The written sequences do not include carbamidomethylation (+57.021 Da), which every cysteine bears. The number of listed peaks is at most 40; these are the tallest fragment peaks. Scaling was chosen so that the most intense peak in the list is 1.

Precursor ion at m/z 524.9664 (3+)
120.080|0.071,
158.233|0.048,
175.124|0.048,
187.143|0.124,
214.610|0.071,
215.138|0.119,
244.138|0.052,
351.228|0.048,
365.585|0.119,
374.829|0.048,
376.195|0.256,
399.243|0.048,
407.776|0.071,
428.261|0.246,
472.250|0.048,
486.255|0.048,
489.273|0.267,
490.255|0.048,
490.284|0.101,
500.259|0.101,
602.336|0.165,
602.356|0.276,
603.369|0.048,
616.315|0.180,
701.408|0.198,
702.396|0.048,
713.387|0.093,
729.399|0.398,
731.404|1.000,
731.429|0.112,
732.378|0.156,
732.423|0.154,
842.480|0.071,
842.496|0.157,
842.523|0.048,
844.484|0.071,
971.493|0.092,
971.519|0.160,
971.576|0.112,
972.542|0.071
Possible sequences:
#1 FTRPNLIELINSR [99%]
Formula: C70H117N21O20; Calculated mass: 1571.8784 Da; Precursor error: -0.6 ppm; Share of listed intensity explained: 62%; Observed mass: 1571.877 Da
Annotation: 120.08 = imm F | 175.12 = y1 | 244.14 = y2-H2O | 376.20 = y3 | 472.25 = y4-NH3 | 486.26 = b8++ | 489.27 = y4 | 490.28 = y4 iso1 | 602.36 = y5 | 603.37 = y5 iso1 | 616.32 = b5 | 701.41 = a6 | 713.39 = y12++ | 729.40 = b6 | 731.40 = y6 | 842.50 = b7 | 844.48 = y7 | 971.52 = b8

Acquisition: Source species: Vitis vinifera. The study optimises a vacuum-infiltration-centrifugation method to extract apoplastic fluid from grapevine leaves for simultaneous proteome and metabolome profiling. Two cultivars, Trincadeira and Regent, were sampled from clonal plants. Proteins were fractionated by 1D gel and digested in-gel. Conditions of this sample: material: leaf apoplastic fluid; extract: apoplastic proteins, methanol/ammonium acetate precipitated, in-gel trypsin digest. The proteins underwent trypsin digestion. Spectra from TripleTOF 6600.